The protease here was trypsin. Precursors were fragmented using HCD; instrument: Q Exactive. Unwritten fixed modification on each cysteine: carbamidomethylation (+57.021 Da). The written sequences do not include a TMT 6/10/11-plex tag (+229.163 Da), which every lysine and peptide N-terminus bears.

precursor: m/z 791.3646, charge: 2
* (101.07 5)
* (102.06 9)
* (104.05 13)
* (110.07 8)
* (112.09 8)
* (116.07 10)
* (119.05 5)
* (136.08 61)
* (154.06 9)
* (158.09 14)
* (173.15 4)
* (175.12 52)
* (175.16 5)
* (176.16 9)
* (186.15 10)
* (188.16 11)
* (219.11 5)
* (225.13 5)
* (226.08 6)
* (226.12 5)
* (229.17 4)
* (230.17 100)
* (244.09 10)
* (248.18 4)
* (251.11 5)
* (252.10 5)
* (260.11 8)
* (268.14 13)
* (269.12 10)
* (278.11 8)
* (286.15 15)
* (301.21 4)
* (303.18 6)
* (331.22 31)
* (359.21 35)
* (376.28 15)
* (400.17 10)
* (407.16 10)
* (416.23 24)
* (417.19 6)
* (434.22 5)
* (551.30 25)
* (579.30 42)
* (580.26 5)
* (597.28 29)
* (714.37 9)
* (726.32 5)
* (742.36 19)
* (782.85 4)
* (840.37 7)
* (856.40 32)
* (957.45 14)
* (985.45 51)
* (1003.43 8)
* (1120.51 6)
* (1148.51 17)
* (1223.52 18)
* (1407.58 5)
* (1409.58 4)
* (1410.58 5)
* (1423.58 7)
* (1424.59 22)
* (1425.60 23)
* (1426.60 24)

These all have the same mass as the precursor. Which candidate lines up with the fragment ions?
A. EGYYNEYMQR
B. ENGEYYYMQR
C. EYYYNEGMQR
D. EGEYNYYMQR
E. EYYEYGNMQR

Which one? A, EGYYNEYMQR. Match counts for b and y ions: 15 for A, 8 for B, 6 for C, 9 for D and 6 for E.

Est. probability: 99%
Peak annotations:
y1 +R 175.12
y2 +Q 303.18
y3 +M 434.22
y4 +Y 597.28
y5 +E 726.32
y6 +N 840.37
y7 +Y 1003.43
y9 +GY 1223.52
b1 +E 359.21
b2 +G 416.23
b3 +Y 579.30
b4 +Y 742.36
b5 +N 856.40
b6 +E 985.45
b7 +Y 1148.51
y1-NH3 158.09
y2-NH3 286.15
y3-NH3 417.19
y4-NH3 580.26
a1 331.22
a3 551.30
a4 714.37
a6 957.45
a7 1120.51
parent-NH3^2 782.85
internal NE-H2O 226.08
internal NE 244.09
internal MQ 260.11
internal YN 278.11
internal YNE 407.16
Imm-Q 101.07
Imm-E 102.06
Imm-M 104.05
Imm-R-NH3 112.09
Imm-Y 136.08
intact tag 230.17